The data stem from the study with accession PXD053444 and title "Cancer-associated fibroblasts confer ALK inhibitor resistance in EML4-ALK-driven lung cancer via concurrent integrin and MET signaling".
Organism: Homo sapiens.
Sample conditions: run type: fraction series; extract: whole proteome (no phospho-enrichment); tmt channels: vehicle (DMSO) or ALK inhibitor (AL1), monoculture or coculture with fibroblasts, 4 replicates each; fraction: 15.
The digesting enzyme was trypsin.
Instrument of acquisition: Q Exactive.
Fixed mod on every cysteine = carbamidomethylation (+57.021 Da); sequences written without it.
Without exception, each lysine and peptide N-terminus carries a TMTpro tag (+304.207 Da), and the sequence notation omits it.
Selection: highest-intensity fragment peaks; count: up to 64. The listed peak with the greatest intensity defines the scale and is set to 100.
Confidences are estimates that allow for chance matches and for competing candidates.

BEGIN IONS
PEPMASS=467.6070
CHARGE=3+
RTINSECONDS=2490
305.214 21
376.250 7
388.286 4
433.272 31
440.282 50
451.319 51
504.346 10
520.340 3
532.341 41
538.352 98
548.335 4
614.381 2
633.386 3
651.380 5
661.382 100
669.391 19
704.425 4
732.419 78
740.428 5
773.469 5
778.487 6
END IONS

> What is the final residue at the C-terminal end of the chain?
Lysine, i.e. K.

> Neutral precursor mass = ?
1399.799 Da, i.e. (m/z − 1.00728) × 3.

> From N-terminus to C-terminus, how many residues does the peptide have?
It has 8 residues.

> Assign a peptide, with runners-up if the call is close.
AGVEAMSK
Probability: 99%
Alternative assignments: none found

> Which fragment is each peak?
451.319 [y1 +K] | 538.352 [y2 +S] | 669.391 [y3 +M] | 740.428 [y4 +A] | 376.250 [b1 +A] | 433.272 [b2 +G] | 532.341 [b3 +V] | 661.382 [b4 +E] | 732.419 [b5 +A] | 520.340 [y2-H2O] | 651.380 [y3-H2O] | 504.346 [a3] | 633.386 [a4] | 704.425 [a5] | 305.214 [intact tag]

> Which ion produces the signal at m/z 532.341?
That's b3 at m/z 532.341, in other words the first 3 residues (AGV), charge 1+.